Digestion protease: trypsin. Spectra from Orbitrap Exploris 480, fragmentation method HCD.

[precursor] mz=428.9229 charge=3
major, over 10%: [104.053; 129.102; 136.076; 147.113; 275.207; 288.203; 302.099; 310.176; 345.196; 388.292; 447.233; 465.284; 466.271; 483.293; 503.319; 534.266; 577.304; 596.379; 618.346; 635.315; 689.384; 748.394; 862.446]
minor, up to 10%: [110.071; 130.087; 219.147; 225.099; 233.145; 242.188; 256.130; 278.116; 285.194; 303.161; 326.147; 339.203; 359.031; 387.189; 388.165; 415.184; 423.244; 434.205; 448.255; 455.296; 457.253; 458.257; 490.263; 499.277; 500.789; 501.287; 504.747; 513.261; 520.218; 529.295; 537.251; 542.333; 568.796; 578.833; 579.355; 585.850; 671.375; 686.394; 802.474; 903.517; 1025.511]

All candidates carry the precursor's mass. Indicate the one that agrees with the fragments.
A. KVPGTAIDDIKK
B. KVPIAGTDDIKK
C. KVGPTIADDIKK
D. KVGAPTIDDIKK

C

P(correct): 0.99
Annotation: {"129.10": "y1-18", "689.38": "y6", "483.29": "b5", "618.35": "y5", "465.28": "b5-18", "596.38": "b6", "503.32": "y4", "147.11": "y1", "345.20": "y6^2", "275.21": "y2", "388.29": "y3", "302.10": "internal ADD", "466.27": "b5-17", "802.47": "y7", "529.30": "y10^2", "256.13": "internal GPT", "285.19": "b3", "130.09": "y1-17", "455.30": "a5", "233.15": "b5-18^2", "423.24": "precursor-17^3", "903.52": "y8", "415.18": "internal IADD", "578.83": "y11^2", "501.29": "y9^2 13C", "500.79": "y9^2", "671.38": "y6-18", "579.36": "b6-17", "242.19": "internal IK"}
Likely co-fragmented peptide: MKYNLTSHYK (3+, m/z 428.89): y2 310.18, y3 447.23, y4 534.27, b4 537.25, y5 635.32, y6 748.39, y7 862.45, y8 1025.51